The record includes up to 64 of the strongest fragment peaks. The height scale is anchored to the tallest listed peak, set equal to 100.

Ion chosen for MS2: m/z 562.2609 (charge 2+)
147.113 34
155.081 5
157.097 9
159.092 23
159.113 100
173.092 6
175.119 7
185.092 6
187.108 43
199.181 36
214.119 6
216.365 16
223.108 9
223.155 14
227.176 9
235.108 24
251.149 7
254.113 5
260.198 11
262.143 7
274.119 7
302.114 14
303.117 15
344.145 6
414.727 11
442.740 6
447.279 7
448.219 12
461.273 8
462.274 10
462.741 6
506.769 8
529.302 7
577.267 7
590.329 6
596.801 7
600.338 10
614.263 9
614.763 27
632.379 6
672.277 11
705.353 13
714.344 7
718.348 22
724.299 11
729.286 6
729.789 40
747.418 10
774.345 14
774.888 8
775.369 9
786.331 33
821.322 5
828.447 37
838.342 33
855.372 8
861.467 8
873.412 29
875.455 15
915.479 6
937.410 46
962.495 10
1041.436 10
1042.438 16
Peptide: SVVNM(+15.99)EWDK
Est. probability: 0.99
Modifications: oxidation on M5
Calculated mass: 1122.5016 Da
Precursor error: +5.1 ppm
Matched intensity: 37%
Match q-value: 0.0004
Protein: Bifunctional glutamate/proline--tRNA ligase (EPRS1, A0AAA9TMZ2)
Protein's organism: Bos taurus
Precursor neutral mass: 1122.507 Da
Assigned peaks:
147.113 34 y1
155.081 5 ?
157.097 9 ?
159.092 23 imm. W
159.113 100 a2
173.092 6 ?
175.119 7 ?
185.092 6 ?
187.108 43 b2
199.181 36 ?
214.119 6 ?
216.365 16 ?
223.108 9 ?
223.155 14 ?
227.176 9 ?
235.108 24 ?
251.149 7 ?
254.113 5 ?
260.198 11 ?
262.143 7 y2
274.119 7 ?
302.114 14 ?
303.117 15 ?
344.145 6 ?
414.727 11 ?
442.740 6 ?
447.279 7 ?
448.219 12 y3
461.273 8 ?
462.274 10 ?
462.741 6 ?
506.769 8 ?
529.302 7 ?
577.267 7 y4
590.329 6 ?
596.801 7 ?
600.338 10 ?
614.263 9 ?
614.763 27 ?
632.379 6 ?
672.277 11 ?
705.353 13 ?
714.344 7 ?
718.348 22 ?
724.299 11 y5
729.286 6 ?
729.789 40 ?
747.418 10 ?
774.345 14 y6-CH4SO
774.888 8 ?
775.369 9 ?
786.331 33 ?
821.322 5 y6-NH3
828.447 37 ?
838.342 33 y6
855.372 8 ?
861.467 8 ?
873.412 29 y7-CH4SO
875.455 15 ?
915.479 6 ?
937.410 46 y7
962.495 10 ?
1041.436 10 ?
1042.438 16 ?

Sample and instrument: The sample analysed here came from Bos taurus. Sample conditions: material: testes parenchyma. The peptides come from proteins digested with trypsin. The mass spectrometer used was Q Exactive, with HCD as the fragmentation method.